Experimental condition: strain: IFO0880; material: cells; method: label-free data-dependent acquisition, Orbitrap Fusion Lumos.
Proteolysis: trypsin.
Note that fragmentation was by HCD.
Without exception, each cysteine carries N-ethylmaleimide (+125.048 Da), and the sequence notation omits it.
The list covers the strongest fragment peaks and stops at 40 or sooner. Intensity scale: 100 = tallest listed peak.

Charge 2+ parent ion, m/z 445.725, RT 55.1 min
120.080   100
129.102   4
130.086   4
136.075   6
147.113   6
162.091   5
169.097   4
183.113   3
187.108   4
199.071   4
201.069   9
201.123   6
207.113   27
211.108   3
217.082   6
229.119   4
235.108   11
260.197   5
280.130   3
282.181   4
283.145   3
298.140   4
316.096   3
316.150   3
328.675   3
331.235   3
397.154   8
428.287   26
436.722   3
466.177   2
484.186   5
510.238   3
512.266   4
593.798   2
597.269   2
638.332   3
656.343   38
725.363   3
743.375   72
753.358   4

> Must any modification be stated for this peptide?
The answer is no.

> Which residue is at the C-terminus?
Lysine, K.

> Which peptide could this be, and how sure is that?
FSCPALK [99%]

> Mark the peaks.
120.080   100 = imm. F
129.102   4 = y(1)-H2O
130.086   4 = y(1)-NH3
136.075   6 = ?
147.113   6 = y(1)
162.091   5 = ?
169.097   4 = int PA
183.113   3 = ?
187.108   4 = ?
199.071   4 = ?
201.069   9 = ?
201.123   6 = ?
207.113   27 = a(2)
211.108   3 = ?
217.082   6 = ?
229.119   4 = ?
235.108   11 = b(2)
260.197   5 = y(2)
280.130   3 = ?
282.181   4 = int PAL
283.145   3 = ?
298.140   4 = ?
316.096   3 = int SC
316.150   3 = ?
328.675   3 = y(5)^2
331.235   3 = y(3)
397.154   8 = int CPA
428.287   26 = y(4)
436.722   3 = prec-H2O^2
466.177   2 = ?
484.186   5 = int SCPA
510.238   3 = int CPAL
512.266   4 = ?
593.798   2 = ?
597.269   2 = ?
638.332   3 = ?
656.343   38 = y(5)
725.363   3 = y(6)-H2O
743.375   72 = y(6)
753.358   4 = ?

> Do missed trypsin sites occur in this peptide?
No, none.

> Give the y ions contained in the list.
y1, y2, y3, y4, y5 and y6.

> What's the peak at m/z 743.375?
For m/z 743.375, the assignment is y(6): the last 6 residues (SCPALK), charge 1+.